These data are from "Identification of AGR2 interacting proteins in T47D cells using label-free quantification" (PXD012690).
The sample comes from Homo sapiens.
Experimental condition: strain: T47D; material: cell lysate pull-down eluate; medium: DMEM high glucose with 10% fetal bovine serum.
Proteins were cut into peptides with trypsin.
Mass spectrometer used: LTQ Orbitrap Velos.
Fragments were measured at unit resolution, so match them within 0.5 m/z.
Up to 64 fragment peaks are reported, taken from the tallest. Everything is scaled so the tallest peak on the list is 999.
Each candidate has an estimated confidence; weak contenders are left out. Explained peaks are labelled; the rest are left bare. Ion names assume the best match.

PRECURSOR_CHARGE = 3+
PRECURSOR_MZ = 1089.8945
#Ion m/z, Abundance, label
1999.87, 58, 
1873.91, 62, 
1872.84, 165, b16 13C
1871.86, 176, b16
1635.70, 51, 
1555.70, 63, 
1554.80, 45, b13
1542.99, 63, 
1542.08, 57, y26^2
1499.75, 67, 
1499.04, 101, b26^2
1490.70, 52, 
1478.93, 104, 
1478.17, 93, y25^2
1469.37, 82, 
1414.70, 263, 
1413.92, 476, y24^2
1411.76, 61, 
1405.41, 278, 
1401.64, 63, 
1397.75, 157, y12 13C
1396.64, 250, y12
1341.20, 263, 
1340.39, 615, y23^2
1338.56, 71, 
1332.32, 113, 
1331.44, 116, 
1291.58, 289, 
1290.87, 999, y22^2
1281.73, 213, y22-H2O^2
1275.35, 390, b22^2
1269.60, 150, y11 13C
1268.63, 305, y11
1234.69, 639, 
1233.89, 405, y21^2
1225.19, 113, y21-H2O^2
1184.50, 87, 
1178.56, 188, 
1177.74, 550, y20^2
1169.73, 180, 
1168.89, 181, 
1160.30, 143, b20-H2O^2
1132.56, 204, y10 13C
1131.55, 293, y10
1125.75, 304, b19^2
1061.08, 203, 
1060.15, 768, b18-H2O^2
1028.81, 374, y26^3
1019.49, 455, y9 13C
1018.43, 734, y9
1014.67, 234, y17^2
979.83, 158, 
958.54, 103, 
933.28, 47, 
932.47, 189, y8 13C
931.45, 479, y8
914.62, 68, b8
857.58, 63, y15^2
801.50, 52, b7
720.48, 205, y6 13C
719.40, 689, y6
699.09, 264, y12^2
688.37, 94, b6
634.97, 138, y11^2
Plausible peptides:
#1 LAEQFVLLNLVYETTDKHLSPDGQYVPR with a sodium ion in place of a proton (+21.982 Da) (unlocalised) [90%]
Source protein: Anterior gradient protein 2 homolog (AGR2, O95994)
Residues: 100-127
Taxon: Homo sapiens